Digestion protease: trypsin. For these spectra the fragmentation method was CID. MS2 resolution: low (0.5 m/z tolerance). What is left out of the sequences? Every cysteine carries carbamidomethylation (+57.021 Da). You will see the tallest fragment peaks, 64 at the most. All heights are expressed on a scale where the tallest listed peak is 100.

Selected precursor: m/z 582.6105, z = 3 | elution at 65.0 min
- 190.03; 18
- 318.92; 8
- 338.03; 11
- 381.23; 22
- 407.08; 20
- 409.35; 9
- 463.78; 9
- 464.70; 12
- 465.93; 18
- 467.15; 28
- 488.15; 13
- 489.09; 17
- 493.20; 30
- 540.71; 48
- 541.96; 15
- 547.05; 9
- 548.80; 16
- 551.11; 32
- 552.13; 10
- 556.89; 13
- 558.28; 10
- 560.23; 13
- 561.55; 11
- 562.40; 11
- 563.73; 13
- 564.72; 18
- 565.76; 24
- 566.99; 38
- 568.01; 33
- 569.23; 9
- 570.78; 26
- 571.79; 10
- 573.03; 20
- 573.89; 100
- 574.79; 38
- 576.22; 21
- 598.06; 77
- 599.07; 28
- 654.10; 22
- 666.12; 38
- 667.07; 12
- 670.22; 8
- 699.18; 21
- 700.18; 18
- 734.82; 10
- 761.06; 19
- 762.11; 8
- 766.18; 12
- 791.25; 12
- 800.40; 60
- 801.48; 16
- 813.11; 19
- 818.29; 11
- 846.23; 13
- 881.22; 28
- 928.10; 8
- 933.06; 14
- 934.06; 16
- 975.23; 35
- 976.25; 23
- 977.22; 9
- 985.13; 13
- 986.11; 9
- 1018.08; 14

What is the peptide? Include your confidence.
HAIEFYGDFDGSFLK, probability 99%

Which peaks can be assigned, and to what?
b5+ or b10++ 598.06, b14++ 800.40, b9++ 540.71, y6+ 666.12, y5+ 551.11, y9++ 493.20, b8++ 467.15, b6++ 381.23, y3+ 407.08, y6+ iso1 667.07, y8++ 464.70, y5+ iso1 552.13, b12++ 670.22